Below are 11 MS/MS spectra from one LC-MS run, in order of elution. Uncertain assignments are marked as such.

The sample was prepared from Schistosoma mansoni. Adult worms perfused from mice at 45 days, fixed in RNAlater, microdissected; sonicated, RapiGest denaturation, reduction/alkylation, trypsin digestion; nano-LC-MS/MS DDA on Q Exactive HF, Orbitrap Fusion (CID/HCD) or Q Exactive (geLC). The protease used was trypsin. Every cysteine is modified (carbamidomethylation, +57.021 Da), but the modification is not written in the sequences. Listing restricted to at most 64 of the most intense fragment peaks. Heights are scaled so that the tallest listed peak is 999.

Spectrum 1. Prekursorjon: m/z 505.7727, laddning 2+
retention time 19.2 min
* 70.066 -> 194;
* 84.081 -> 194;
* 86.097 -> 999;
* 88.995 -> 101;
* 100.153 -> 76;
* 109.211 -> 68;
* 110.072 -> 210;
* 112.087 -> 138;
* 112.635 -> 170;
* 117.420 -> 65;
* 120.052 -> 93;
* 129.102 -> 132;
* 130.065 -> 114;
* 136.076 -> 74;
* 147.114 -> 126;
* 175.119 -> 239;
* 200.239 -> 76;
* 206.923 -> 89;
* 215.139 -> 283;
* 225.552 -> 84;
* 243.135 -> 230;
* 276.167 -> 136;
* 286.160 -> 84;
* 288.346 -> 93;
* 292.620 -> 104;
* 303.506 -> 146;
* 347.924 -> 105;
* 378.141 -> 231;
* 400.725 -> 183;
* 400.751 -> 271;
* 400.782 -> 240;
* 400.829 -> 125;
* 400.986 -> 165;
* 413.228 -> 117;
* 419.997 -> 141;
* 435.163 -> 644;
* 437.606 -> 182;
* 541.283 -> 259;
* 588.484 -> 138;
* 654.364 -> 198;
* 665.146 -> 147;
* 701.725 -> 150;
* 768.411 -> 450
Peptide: LENIQTHR
Estimated probability: 0.99
Peaks accounted for:
* 175.119 = y1
* 413.228 = y3
* 541.283 = y4
* 654.364 = y5
* 768.411 = y6
* 243.135 = b2
* 215.139 = a2
* 86.097 = imm(L/I)
* 110.072 = imm(H)
* 112.087 = imm(R-17)

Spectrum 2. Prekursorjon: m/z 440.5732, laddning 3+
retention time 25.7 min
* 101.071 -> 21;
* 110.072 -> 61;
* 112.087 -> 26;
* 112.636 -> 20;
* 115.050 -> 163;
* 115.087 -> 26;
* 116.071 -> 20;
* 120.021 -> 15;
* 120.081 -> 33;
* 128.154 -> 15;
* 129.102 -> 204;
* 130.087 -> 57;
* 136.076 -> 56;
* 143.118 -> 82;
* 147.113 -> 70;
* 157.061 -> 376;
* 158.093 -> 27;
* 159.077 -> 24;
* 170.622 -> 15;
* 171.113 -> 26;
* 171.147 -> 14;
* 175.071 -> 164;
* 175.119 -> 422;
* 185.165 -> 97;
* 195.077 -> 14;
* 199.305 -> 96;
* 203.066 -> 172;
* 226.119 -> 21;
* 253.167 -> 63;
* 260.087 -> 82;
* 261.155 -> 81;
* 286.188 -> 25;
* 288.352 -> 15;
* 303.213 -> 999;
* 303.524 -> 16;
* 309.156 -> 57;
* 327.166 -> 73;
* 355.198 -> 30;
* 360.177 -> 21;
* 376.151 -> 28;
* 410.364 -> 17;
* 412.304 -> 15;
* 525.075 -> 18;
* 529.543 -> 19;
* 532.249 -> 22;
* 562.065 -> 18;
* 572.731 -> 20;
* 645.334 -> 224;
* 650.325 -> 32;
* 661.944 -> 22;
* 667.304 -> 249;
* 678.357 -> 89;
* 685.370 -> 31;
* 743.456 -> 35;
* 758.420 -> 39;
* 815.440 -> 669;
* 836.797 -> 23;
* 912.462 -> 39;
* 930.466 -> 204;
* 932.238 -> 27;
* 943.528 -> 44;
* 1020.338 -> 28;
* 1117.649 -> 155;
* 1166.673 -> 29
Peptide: SDGIIRPYDKR
Estimated probability: 0.98
Peaks accounted for:
* 175.119 = y1
* 303.213 = y2
* 678.357 = y5
* 1117.649 = y9
* 203.066 = b2
* 260.087 = b3
* 158.093 = y1-17
* 286.188 = y2-17
* 175.071 = a2
* 376.151 = int PYD
* 532.249 = int RPYD
* 112.087 = imm(R-17)
* 136.076 = imm(Y)

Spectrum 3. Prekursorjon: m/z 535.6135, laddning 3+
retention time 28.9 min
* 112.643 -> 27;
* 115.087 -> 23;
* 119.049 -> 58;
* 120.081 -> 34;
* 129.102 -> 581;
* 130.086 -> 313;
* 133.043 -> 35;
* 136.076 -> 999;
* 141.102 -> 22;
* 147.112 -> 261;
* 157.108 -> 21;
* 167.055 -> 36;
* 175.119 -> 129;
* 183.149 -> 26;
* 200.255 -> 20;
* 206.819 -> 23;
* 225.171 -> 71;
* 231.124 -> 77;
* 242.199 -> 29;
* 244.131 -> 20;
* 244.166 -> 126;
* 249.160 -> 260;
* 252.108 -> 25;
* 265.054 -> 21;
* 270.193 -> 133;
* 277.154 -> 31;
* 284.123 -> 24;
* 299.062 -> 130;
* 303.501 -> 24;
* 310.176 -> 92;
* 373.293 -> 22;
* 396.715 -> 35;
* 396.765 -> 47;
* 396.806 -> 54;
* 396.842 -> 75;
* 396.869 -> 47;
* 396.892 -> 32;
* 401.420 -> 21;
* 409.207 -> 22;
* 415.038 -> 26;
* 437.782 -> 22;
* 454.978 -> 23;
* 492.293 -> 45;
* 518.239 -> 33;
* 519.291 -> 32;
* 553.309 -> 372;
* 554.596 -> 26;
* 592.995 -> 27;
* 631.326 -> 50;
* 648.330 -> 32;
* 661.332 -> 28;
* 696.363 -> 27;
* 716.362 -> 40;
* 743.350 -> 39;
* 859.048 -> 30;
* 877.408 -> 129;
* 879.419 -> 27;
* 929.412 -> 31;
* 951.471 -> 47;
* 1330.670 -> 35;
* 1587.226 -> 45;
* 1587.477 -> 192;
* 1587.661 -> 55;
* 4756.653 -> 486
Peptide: RLPADTCDRPLYK
Estimated probability: 0.99
Peaks accounted for:
* 147.112 = y1
* 310.176 = y2
* 951.471 = y7
* 270.193 = b2
* 553.309 = b5
* 277.154 = b5^2
* 929.412 = b8
* 648.330 = b11^2
* 129.102 = y1-18
* 130.086 = y1-17
* 175.119 = b3-18^2
* 242.199 = a2
* 284.123 = int PAD
* 133.043 = imm(C(cam))
* 136.076 = imm(Y)

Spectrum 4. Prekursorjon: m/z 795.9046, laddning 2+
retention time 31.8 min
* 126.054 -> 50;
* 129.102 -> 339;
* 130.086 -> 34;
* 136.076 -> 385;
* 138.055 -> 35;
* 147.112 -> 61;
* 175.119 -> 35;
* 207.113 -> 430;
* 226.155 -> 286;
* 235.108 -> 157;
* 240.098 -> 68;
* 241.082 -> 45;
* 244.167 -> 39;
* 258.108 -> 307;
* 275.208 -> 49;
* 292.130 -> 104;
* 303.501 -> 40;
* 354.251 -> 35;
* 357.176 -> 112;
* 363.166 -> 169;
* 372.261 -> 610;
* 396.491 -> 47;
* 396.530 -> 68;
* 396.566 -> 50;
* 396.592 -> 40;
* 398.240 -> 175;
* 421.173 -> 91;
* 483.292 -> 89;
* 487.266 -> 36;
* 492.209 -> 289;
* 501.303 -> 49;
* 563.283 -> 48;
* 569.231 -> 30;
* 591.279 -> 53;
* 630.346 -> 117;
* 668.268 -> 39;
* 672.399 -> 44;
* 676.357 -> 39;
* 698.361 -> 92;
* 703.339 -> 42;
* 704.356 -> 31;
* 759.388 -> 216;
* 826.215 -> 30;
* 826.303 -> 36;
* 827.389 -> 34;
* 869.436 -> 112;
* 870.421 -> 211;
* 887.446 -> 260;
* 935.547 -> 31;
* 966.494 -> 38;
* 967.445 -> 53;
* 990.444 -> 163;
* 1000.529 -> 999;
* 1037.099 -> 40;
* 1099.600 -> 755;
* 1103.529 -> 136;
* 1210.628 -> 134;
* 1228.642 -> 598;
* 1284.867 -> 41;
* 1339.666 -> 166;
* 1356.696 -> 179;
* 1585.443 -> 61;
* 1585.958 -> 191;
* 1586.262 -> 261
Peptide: AYQEVLQEEEPKK
Estimated probability: 0.99
Peaks accounted for:
* 147.112 = y1
* 275.208 = y2
* 372.261 = y3
* 501.303 = y4
* 630.346 = y5
* 759.388 = y6
* 887.446 = y7
* 1000.529 = y8
* 1099.600 = y9
* 1228.642 = y10
* 1356.696 = y11
* 235.108 = b2
* 363.166 = b3
* 492.209 = b4
* 591.279 = b5
* 704.356 = b6
* 129.102 = y1-18
* 130.086 = y1-17
* 354.251 = y3-18
* 483.292 = y4-18
* 869.436 = y7-18
* 870.421 = y7-17
* 1210.628 = y10-18
* 1339.666 = y11-17
* 207.113 = a2
* 563.283 = a5
* 226.155 = int PK
* 240.098 = int QE-18
* 258.108 = int QE
* 292.130 = int YQ
* 357.176 = int QEV
* 421.173 = int YQE
* 136.076 = imm(Y)

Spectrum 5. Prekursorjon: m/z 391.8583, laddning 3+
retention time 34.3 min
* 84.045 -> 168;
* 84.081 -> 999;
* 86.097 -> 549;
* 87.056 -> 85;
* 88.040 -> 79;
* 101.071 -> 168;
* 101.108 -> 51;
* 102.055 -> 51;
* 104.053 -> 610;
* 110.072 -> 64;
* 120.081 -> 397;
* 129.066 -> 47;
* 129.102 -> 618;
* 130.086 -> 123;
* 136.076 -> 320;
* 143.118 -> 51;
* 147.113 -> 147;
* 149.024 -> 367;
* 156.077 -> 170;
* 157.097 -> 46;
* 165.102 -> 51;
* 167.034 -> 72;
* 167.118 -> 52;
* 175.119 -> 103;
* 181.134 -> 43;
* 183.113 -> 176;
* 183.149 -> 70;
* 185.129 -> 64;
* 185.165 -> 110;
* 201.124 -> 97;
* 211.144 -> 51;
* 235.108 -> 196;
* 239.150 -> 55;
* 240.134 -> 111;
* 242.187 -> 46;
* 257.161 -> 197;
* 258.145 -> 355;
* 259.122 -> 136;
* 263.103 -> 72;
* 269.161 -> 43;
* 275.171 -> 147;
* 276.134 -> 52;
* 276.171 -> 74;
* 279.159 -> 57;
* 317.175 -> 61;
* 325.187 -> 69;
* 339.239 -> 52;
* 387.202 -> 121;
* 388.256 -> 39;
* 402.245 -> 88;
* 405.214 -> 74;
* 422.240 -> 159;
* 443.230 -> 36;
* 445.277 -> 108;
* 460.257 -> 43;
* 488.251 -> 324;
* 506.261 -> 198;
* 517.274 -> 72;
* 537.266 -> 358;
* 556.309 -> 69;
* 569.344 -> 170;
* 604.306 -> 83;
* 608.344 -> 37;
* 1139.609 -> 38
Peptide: KFETMDFQK
Estimated probability: 0.99
Peaks accounted for:
* 147.113 = y1
* 275.171 = y2
* 422.240 = y3
* 537.266 = y4
* 276.171 = b2
* 405.214 = b3
* 506.261 = b4
* 129.102 = y1-18
* 130.086 = y1-17
* 257.161 = y2-18
* 258.145 = y2-17
* 387.202 = b3-18
* 488.251 = b4-18
* 101.108 = a1
* 84.045 = imm(E-18)
* 84.081 = imm(K-17)
* 88.040 = imm(D)
* 101.071 = imm(Q)
* 102.055 = imm(E)
* 104.053 = imm(M)
* 120.081 = imm(F)
Probable second peptide in the scan: KIPINYGIQK, 3+, precursor 391.90. Ions: b2 242.187, b3 339.239, y3 388.256, y4 445.277, y5 608.344

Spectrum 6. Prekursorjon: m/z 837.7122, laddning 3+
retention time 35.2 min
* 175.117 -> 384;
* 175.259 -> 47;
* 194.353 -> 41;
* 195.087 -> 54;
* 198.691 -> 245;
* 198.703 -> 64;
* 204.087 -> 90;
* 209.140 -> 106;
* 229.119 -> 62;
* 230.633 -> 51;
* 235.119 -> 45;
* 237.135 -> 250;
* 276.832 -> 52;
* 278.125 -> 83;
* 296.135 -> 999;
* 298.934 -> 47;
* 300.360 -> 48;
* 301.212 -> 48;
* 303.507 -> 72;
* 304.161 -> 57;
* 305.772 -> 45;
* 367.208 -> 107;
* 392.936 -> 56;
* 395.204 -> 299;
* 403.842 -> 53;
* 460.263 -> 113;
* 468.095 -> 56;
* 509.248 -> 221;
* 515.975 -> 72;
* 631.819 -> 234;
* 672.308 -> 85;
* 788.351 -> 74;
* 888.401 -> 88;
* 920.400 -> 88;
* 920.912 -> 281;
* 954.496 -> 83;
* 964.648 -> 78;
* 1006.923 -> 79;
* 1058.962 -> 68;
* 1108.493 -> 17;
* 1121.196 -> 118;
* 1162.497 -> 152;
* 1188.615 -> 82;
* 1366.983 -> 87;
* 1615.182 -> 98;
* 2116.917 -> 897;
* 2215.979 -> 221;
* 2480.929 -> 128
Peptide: TGHVNYSQCSDAVSSLTEDERR
Estimated probability: 0.90
Peaks accounted for:
* 175.117 = y1
* 460.263 = y3
* 230.633 = y3^2
* 631.819 = y11^2
* 920.400 = y16^2
* 2116.917 = y18
* 1058.962 = y18^2
* 2215.979 = y19
* 1108.493 = y19^2
* 296.135 = b3
* 395.204 = b4
* 509.248 = b5
* 672.308 = b6
* 788.351 = y6-17
* 278.125 = b3-18
* 367.208 = a4
* 195.087 = int GH
* 209.140 = int HV-28
* 237.135 = int HV

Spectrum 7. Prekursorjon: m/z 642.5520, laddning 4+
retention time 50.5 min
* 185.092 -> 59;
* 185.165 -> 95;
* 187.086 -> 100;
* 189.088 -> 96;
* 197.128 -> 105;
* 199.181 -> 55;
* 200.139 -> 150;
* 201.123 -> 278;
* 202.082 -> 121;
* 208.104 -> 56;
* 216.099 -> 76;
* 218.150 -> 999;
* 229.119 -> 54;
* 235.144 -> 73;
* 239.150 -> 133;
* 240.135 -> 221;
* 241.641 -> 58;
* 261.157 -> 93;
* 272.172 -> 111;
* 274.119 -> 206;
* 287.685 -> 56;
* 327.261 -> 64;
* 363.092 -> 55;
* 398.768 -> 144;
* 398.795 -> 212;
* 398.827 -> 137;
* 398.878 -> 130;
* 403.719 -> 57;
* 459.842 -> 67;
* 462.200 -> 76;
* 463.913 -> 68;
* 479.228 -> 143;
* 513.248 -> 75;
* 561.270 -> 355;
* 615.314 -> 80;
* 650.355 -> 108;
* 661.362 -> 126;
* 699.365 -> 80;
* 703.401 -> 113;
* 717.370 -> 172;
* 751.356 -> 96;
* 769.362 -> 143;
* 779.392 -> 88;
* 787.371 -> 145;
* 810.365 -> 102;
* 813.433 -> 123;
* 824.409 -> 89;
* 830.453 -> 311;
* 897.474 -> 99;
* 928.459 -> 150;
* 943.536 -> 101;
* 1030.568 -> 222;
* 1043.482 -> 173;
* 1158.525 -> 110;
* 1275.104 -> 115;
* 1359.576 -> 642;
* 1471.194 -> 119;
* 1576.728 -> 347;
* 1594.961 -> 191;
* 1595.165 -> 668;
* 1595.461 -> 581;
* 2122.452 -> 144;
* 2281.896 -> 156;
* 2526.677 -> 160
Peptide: QKWSSTSWSNDDDSLLRPMDAK
Estimated probability: 0.90
Peaks accounted for:
* 218.150 = y2
* 561.270 = y5
* 717.370 = y6
* 830.453 = y7
* 943.536 = y8
* 1030.568 = y9
* 1576.728 = y14
* 200.139 = y2-18
* 201.123 = y2-17
* 699.365 = y6-18
* 813.433 = y7-17
* 239.150 = b2-18
* 240.135 = b2-17
* 513.248 = b4-17
* 787.371 = b7-18
* 1043.482 = b18-18^2
* 462.200 = int WSST

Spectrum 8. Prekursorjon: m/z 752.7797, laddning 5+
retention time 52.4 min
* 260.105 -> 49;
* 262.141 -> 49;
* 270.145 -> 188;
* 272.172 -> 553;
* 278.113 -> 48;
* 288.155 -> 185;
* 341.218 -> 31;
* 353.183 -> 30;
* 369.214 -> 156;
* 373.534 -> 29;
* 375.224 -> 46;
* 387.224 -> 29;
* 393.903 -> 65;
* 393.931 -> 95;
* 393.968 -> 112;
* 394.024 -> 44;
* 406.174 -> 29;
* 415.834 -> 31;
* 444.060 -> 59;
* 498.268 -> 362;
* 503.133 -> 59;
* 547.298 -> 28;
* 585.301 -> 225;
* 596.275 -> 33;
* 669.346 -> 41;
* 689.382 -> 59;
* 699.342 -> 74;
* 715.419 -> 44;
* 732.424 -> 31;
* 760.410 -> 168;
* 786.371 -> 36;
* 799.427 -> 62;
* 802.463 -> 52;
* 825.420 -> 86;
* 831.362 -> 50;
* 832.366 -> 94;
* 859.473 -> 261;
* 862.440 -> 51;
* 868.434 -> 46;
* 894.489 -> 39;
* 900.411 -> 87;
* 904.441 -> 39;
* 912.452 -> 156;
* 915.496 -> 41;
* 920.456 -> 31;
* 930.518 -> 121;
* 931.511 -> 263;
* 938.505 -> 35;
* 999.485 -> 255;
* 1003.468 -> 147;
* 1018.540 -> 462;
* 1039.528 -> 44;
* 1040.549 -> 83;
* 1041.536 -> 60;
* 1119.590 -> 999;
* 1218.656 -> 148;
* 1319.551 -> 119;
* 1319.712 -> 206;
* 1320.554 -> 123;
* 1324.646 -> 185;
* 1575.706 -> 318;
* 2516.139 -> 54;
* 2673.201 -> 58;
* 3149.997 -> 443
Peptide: KRDFNVVAYNQTMQQIAASNRPIDVNSNSPEPR
Estimated probability: 0.90
Peaks accounted for:
* 272.172 = y2
* 498.268 = y4
* 585.301 = y5
* 699.342 = y6
* 786.371 = y7
* 900.411 = y8
* 999.485 = y9
* 1324.646 = y12
* 547.298 = b4
* 760.410 = b6
* 859.473 = b7
* 930.518 = b8
* 912.452 = b15^2
* 868.434 = y16-17^2
* 406.174 = int YNQ
Probable second peptide in the scan: SVTVTSELNTVIDK, 2+, precursor 753.41. Ions: y2 262.141, b3 288.155, y3 375.224, b4 387.224, y6 689.382, y7 802.463, y8 931.511, y9 1018.540, y10 1119.590, y11 1218.656, y12 1319.712

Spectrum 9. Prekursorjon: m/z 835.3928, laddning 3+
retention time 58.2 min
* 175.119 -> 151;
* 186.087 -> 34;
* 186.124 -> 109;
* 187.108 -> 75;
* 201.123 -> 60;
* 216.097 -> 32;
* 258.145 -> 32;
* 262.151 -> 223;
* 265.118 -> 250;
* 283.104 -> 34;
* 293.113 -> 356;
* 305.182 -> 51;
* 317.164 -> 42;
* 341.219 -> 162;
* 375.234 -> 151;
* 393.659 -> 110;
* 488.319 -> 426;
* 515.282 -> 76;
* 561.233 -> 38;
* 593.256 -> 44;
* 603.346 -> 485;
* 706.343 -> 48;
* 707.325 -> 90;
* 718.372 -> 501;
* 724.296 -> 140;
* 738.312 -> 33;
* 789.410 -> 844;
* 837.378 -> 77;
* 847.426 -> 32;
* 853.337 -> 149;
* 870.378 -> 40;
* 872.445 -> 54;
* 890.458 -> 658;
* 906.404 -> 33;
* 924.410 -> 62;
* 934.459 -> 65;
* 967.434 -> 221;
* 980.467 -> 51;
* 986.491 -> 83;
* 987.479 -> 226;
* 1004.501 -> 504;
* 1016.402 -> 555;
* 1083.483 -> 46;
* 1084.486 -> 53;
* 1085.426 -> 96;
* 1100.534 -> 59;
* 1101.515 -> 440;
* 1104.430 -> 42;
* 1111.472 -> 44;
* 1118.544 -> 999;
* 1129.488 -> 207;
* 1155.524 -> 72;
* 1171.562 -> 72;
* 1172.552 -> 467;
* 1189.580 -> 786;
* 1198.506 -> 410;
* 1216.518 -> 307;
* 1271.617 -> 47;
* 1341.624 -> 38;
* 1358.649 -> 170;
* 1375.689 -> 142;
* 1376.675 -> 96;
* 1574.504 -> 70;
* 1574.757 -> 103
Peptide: YEMGKEDYISVANNTADDIISR
Estimated probability: 0.99
Peaks accounted for:
* 175.119 = y1
* 262.151 = y2
* 375.234 = y3
* 488.319 = y4
* 603.346 = y5
* 718.372 = y6
* 789.410 = y7
* 890.458 = y8
* 1004.501 = y9
* 1118.544 = y10
* 1189.580 = y11
* 1375.689 = y13
* 293.113 = b2
* 738.312 = b6
* 853.337 = b7
* 1016.402 = b8
* 1129.488 = b9
* 1216.518 = b10
* 872.445 = y8-18
* 986.491 = y9-18
* 987.479 = y9-17
* 1100.534 = y10-18
* 1101.515 = y10-17
* 1171.562 = y11-18
* 1172.552 = y11-17
* 1271.617 = y12-17
* 1358.649 = y13-17
* 1111.472 = b9-18
* 1198.506 = b10-18
* 265.118 = a2
* 186.087 = int AN
* 186.124 = int GK
* 187.108 = int SV
* 201.123 = int IS
* 216.097 = int NT
* 258.145 = int KE
* 317.164 = int MGK

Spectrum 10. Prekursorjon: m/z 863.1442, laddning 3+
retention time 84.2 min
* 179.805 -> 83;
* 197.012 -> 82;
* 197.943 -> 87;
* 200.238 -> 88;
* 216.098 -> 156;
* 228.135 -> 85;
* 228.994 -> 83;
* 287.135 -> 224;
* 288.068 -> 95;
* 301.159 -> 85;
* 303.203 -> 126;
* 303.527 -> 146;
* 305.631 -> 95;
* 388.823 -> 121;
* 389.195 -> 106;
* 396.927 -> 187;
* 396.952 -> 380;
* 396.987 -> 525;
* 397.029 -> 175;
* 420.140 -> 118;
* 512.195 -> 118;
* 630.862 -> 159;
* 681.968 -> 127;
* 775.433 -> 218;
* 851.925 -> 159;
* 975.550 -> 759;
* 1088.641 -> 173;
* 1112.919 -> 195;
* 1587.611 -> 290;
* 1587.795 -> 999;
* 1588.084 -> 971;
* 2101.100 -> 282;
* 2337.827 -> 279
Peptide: TNALAVGITLLSTDEILSTNSGIGVK
Estimated probability: 0.60
Peaks accounted for:
* 303.203 = y3
* 775.433 = y8
* 975.550 = y10
* 1088.641 = y11
* 216.098 = b2
* 287.135 = b3
* 228.135 = int AVG

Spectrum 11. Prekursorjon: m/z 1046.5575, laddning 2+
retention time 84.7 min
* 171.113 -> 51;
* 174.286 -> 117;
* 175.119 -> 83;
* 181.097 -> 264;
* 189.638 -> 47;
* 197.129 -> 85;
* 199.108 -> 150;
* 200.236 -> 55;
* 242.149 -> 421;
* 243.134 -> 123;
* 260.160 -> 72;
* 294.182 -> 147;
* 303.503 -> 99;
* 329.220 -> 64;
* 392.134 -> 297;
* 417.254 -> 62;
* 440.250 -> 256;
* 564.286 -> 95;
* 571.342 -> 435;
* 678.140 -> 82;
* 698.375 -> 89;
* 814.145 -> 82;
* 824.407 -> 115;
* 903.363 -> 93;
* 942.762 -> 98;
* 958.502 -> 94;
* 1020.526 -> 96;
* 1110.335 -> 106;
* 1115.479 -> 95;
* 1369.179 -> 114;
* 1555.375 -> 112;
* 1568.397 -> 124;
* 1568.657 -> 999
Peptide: AVVFM[+15.9949]IM[+15.9949]PVSSVEVPTLQI
Estimated probability: 0.90
Peaks accounted for:
* 260.160 = y2
* 571.342 = y5
* 171.113 = b2
* 417.254 = b4
* 564.286 = b5
* 824.407 = b7
* 1020.526 = b9
* 242.149 = y2-18
* 243.134 = y2-17
* 440.250 = int PTLQ